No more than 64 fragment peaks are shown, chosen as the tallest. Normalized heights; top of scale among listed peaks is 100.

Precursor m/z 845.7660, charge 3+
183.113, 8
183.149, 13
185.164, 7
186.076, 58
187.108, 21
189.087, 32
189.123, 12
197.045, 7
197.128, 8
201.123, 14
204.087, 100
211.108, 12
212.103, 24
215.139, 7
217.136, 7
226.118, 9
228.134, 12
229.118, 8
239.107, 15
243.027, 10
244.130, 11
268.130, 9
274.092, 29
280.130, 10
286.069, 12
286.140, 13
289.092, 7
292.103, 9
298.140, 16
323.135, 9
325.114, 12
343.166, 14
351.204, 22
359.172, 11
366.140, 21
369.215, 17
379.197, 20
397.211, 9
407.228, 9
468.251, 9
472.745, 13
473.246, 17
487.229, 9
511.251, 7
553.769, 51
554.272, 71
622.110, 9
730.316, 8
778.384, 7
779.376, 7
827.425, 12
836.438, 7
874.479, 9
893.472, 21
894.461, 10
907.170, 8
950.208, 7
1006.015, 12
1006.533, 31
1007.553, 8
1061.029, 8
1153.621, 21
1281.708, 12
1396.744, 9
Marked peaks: 189.123 (y(2)); 836.438 (y(7)); 893.472 (y(8)); 1006.533 (y(9)); 1153.621 (y(10)); 1281.708 (y(11)); 1396.744 (y(12)); 1006.015 (y(17)++); 211.108 (b(2)); 298.140 (b(3)); 397.211 (b(4)); 1061.029 (y(18)-H2O++); 280.130 (b(3)-H2O); 379.197 (b(4)-H2O); 183.113 (a(2)); 369.215 (a(4)); 359.172 (PNF internal); 487.229 (QPNF internal); 730.316 (PNFQQD internal)
Peptide call: [Gln->pyro-Glu]-QVSVQPNFQQDKFLGRWFSAGL, almost certain, 99%
Theoretical neutral mass: 2534.2706 Da | Mass error: +2.2 ppm | Bonds covered: 11 of 21 | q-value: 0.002 | From protein: Prostaglandin-H2 D-isomerase (PTGDS, P41222) | Order taken from the database: Q1-V2, P6-Q10, R16-A20, G21-L22

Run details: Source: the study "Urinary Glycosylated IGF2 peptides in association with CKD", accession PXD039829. Sample organism: Homo sapiens. Urine diluted with urea/NH4OH/SDS, 20 kDa ultrafiltration, PD-10 desalting, lyophilised, reconstituted in water; CE-MS/MS on Orbitrap Velos, positive mode, HCD top 20. Recorded for this sample: material: urine; method: CE-MS/MS, Orbitrap Velos, positive mode, HCD. No digest: the peptides were measured without adding a protease.